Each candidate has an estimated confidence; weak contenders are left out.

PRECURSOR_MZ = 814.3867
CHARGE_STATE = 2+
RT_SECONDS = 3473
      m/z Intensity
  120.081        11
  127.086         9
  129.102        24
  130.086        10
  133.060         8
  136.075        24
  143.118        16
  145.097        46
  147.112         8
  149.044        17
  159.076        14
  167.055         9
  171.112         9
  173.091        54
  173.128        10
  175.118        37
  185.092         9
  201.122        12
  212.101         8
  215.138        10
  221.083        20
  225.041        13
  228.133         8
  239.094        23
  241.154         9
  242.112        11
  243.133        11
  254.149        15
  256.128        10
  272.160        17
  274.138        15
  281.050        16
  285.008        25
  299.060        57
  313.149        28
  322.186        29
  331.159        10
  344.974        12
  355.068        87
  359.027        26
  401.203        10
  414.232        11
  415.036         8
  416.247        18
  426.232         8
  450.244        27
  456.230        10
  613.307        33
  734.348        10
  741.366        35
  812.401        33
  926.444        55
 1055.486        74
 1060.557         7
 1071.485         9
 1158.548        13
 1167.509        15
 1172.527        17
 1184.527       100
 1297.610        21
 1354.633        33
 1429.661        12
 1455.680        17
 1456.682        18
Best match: TATGLEENAQYQFR (confidence 0.99)
Mods: none | Formula: C70H106N20O25 | Calculated mass: 1626.7638 Da | Precursor mass error: -3.0 ppm | Explained intensity: 61% | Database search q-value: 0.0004 | Protein: Titin (Ttn, A2ASS6) | Protein positions: 21041-21054 | Species: Mus musculus | Specificity: one end was not made by the enzyme | Residues the ladder does not order: T1-A2
Annotation: 175.118: y1, 322.186: y2, 450.244: y3, 613.307: y4, 741.366: y5, 812.401: y6, 926.444: y7, 1055.486: y8, 1184.527: y9, 1297.610: y10, 1354.633: y11, 1455.680: y12, 173.091: b2, 274.138: b3, 331.159: b4, 1167.509: y9-NH3, 256.128: b3-H2O, 313.149: b4-H2O, 426.232: b5-H2O, 145.097: a2, 143.118: internal GL-CO, 159.076: internal TG, 171.112: internal GL, 215.138: internal LE-CO, 243.133: internal LE, 254.149: internal TGL-H2O, 272.160: internal TGL, 401.203: internal TGLE, 120.081: imm. F, 136.075: imm. Y, 1456.682: y12+i

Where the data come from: The sample originates from Mus musculus. Recorded for this sample: strain: C57BL/6J; material: quadriceps muscle; extract: multiplexed kinase inhibitor bead enrichment. Enzyme: trypsin. Mass spectrometer Q Exactive HF, fragmentation HCD.